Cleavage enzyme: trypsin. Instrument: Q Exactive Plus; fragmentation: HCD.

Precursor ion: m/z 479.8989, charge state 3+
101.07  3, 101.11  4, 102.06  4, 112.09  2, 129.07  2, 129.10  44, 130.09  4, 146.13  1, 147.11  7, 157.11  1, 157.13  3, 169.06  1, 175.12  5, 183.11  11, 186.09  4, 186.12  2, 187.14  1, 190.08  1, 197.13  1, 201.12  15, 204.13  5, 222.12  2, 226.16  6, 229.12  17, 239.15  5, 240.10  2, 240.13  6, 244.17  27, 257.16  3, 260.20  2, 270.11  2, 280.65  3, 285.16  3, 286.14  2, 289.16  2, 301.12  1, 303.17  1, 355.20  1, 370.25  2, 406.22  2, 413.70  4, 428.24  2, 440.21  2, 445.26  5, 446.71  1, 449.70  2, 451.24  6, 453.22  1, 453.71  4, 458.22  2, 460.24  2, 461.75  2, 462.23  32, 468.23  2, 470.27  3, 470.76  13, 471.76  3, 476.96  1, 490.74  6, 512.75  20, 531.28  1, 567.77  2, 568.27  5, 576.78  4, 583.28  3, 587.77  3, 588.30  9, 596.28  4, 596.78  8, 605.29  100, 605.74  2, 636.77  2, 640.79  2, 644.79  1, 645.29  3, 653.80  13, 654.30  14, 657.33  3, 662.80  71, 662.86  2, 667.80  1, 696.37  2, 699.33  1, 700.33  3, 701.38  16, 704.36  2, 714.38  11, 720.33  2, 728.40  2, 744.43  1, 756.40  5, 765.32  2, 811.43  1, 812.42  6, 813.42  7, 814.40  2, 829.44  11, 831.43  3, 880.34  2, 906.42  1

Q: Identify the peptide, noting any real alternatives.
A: LDGQTPHEDRNR
Estimated confidence: 0.99

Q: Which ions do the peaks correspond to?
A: {"immonium Q": 101.07, "immonium E": 102.06, "immonium R-NH3": 112.09, "y1-H2O": 157.11, "y1": 175.12, "int. GQ": 186.09, "a2": 201.12, "b2": 229.12, "y4^2": 280.65, "b3": 286.14, "y2": 289.16, "int. DGQ": 301.12, "y6^2": 413.70, "y3-NH3": 428.24, "y3": 445.26, "y7-H2O^2": 453.22, "y7-NH3^2": 453.71, "y7^2": 462.23, "y8^2": 512.75, "y9-H2O^2": 567.77, "y9-NH3^2": 568.27, "y9^2": 576.78, "y10-H2O^2": 596.28, "y10-NH3^2": 596.78, "y10^2": 605.29, "y11-H2O^2": 653.80, "y11-NH3^2": 654.30, "y11^2": 662.80, "y7-NH3": 906.42}

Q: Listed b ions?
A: b2 and b3.

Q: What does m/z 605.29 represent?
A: m/z 605.29 is identified as y10^2, representing the last 10 residues (GQTPHEDRNR), charge 2+.

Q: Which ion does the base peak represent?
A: The ion y10^2 accounts for m/z 605.29: the last 10 residues (GQTPHEDRNR), charge 2+.